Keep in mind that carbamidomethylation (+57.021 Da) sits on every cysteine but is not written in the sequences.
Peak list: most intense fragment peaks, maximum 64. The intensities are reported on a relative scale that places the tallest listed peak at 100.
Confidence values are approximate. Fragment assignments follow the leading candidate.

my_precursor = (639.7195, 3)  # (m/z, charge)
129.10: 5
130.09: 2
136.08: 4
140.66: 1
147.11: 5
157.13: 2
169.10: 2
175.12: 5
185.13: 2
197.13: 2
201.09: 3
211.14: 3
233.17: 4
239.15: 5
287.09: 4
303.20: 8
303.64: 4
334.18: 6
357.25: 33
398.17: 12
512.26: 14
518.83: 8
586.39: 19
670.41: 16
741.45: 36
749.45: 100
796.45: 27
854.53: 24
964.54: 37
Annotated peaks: [(147.11, "y1+"), (357.25, "y3+"), (670.41, "y6+"), (741.45, "y7+"), (854.53, "y8+"), (796.45, "b8+"), (964.54, "b10+"), (130.09, "y1-NH3+"), (129.10, "a2+"), (157.13, "internal-LA-CO"), (169.10, "internal-PA"), (185.13, "internal-LA"), (197.13, "internal-PV"), (211.14, "internal-PL")]
Likeliest peptide: GVKPVLSDPAVLAALEPLK
Reliability: highly likely, 90%
Error: +1.1 ppm | Explained intensity: 50% | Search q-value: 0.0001 | Source protein: SAM-dependent MTase RsmB/NOP-type domain-containing protein (CHLRE_03g179860v5, A0A2K3DXQ0) | Organism: Chlamydomonas reinhardtii | Measured neutral mass: 1916.137 Da | Order taken from the database: G1-D8, P9-A10, A14-E16, P17-L18

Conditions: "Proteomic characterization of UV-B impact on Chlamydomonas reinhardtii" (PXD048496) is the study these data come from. The specimen is from Chlamydomonas reinhardtii. Conditions of this sample: material: cells, membrane-enriched pellet; treatment: control (UV-B blocked); time: 16 h; medium: High Salt Medium. Digested with trypsin. Acquisition instrument: Q Exactive HF.